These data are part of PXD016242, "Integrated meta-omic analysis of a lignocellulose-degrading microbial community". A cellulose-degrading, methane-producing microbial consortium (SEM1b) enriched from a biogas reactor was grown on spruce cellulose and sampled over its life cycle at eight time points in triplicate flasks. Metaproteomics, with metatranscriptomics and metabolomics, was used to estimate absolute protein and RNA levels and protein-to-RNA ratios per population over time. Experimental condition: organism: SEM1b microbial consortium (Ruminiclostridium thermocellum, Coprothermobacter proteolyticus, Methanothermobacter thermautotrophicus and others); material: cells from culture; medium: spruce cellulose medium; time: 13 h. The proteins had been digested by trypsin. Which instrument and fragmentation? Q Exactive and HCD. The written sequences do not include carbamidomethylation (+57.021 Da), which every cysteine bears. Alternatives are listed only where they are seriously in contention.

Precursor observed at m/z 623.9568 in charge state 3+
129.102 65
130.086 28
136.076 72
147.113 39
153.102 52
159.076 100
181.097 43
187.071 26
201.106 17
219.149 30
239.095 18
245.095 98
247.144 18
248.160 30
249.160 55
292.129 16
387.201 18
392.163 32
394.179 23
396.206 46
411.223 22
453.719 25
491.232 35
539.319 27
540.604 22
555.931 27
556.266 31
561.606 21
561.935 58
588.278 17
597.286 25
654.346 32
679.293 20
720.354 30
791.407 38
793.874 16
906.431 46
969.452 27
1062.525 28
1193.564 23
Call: DAPM(+15.99)FVMGVN(+0.98)HDKYTK
Conf.: high
Theoretical neutral mass: 1868.8437 Da
Mass error: +2.6 ppm
Backbone bonds with an ion: 12 of 15
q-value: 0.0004
Precursor neutral mass: 1868.849 Da
Order taken from the database: D1-A2, F5-V6, G8-V9
Peak assignments:
159.076 → a2
245.095 → PM(+15.99) internal
136.076 → immonium Y
129.102 → y1-H2O
561.935 → y14(3+)
906.431 → y7
396.206 → y6(2+)
147.113 → y1
791.407 → y6
491.232 → PM(+15.99)FV internal
392.163 → PM(+15.99)F internal
654.346 → y5
219.149 → FV-CO internal
248.160 → y2
720.354 → y12(2+)
1062.525 → y9
130.086 → y1-NH3
539.319 → y4
187.071 → b2
597.286 → y10(2+)
453.719 → y7(2+)
394.179 → M(+15.99)FV internal
1193.564 → y10
411.223 → y3
679.293 → PM(+15.99)FVMG internal
387.201 → y6-H2O(2+)
247.144 → FV internal
588.278 → y10-H2O(2+)
793.874 → y13(2+)